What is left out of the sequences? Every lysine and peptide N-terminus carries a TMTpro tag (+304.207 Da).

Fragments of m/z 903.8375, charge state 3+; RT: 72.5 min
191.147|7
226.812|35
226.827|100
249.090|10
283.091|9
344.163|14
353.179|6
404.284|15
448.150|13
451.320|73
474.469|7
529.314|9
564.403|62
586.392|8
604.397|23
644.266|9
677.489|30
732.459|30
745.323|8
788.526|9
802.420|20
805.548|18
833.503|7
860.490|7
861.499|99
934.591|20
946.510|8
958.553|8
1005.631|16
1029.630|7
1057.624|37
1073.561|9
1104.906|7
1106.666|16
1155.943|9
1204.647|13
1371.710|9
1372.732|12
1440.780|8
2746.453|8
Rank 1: VTVQEPVM(ox)GENVTAEQLIK
Confidence: confident, 99%
PTMs: oxidation on M8; Formula: C106[13C]14H203N25[15N]4O38S; Calculated mass: 2708.4916 Da; Precursor error: -0.3 ppm; Bonds covered: 14 of 18; Protein's organism: Bdellovibrio bacteriovorus; Order not shown by the fragments: T2-V3, G9-V12
Fragment matches:
mz,ion
344.163,int(PVM(ox))
404.284,b(1)
448.150,int(M(ox)GEN)
451.320,y(1)
564.403,y(2)
586.392,b(3)-H2O
604.397,b(3)
677.489,y(3)
732.459,b(4)
788.526,y(4)-NH3
805.548,y(4)
833.503,a(5)
861.499,b(5)
934.591,y(5)
958.553,b(6)
1005.631,y(6)
1029.630,a(7)
1057.624,b(7)
1106.666,y(7)
1204.647,b(8)

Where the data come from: The sample was obtained from Bdellovibrio bacteriovorus HD100. Sample conditions: strain: HD100 and K-12 MG1655; material: cell pellet; genotype: wild type; medium: Ca/HEPES buffer. Proteolytic enzyme: trypsin. Instrument for these spectra: Orbitrap Fusion Lumos.